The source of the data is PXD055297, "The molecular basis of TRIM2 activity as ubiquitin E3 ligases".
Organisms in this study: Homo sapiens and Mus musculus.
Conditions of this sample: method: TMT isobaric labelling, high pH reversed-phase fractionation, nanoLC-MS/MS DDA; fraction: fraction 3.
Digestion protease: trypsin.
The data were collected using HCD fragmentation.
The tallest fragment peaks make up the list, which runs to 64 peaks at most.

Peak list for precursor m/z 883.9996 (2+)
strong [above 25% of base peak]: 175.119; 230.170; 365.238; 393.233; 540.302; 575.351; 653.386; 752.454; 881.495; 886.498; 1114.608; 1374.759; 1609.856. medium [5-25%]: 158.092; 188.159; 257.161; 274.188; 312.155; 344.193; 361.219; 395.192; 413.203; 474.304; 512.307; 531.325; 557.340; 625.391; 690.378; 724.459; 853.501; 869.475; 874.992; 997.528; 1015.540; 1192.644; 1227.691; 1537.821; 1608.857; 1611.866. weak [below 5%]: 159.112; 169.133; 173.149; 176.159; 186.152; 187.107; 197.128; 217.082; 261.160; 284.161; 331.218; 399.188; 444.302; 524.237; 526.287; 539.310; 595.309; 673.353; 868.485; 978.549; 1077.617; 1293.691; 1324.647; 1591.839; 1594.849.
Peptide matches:
1) (tmt)-YFLVEPVDTLSVR	99%
Elemental formula: C80[13C]4H132N17[15N]O23
Theoretical neutral mass: 1765.9817 Da
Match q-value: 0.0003
Neutral mass: 1765.985 Da
Termini: one end was not made by the enzyme
Identified fragments: 175.119 y(1) +R, 274.188 y(2) +V, 361.219 y(3) +S, 474.304 y(4) +L, 575.351 y(5) +T, 690.378 y(6) +D, 886.498 y(8) +PV, 1015.540 y(9) +E, 1114.608 y(10) +V, 1227.691 y(11) +L, 1374.759 y(12) +F, 393.233 b(1) +(tmt)-Y, 540.302 b(2) +F, 653.386 b(3) +L, 752.454 b(4) +V, 881.495 b(5) +E, 978.549 b(6) +P, 1077.617 b(7) +V, 1192.644 b(8) +D, 1293.691 b(9) +T, 158.092 y(1)-NH3, 257.161 y(2)-NH3, 344.193 y(3)-NH3, 557.340 y(5)-H2O, 673.353 y(6)-NH3, 868.485 y(8)-H2O, 869.475 y(8)-NH3, 997.528 y(9)-H2O, 365.238 a(1), 512.307 a(2), 625.391 a(3), 724.459 a(4), 853.501 a(5), 874.992 prec-H2O++, 159.112 SV-CO internal, 169.133 PV-CO internal, 187.107 SV internal, 197.128 PV internal, 217.082 DT internal, 261.160 FL internal, 312.155 PVD internal, 413.203 PVDT internal, 526.287 PVDTL internal, 230.170 whole tag